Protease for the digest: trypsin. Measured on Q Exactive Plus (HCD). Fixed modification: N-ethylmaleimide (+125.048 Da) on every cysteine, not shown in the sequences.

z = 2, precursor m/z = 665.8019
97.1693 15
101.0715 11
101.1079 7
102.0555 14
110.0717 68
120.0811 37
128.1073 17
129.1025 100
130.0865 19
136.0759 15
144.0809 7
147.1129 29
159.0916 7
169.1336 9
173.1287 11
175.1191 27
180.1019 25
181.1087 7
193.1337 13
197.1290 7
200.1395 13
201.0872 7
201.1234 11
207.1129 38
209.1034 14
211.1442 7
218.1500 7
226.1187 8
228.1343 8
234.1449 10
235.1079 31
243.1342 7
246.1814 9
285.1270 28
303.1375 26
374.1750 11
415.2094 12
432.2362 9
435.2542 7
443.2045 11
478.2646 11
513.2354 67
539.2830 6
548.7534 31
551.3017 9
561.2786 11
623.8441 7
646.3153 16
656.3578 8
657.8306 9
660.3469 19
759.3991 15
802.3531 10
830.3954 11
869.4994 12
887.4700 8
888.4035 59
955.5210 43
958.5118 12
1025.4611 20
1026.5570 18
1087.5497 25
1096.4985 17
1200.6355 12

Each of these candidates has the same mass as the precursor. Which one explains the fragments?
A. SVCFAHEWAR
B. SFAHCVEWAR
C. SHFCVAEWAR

Answer: B
How many b and y ions match? 3 for A, 11 for B and 3 for C.

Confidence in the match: 0.99
Fragment annotation:
* 110.0717 = imm. H
* 513.2354 = y7(2+)
* 888.4035 = y6
* 207.1129 = a2
* 120.0811 = imm. F
* 548.7534 = y8(2+)
* 235.1079 = b2
* 175.1191 = y1
* 1025.4611 = y7
* 660.3469 = y5
* 1096.4985 = y8
* 102.0555 = imm. E
* 415.2094 = y3-NH3
* 561.2786 = y4
* 443.2045 = b4
* 432.2362 = y3
* 159.0916 = imm. W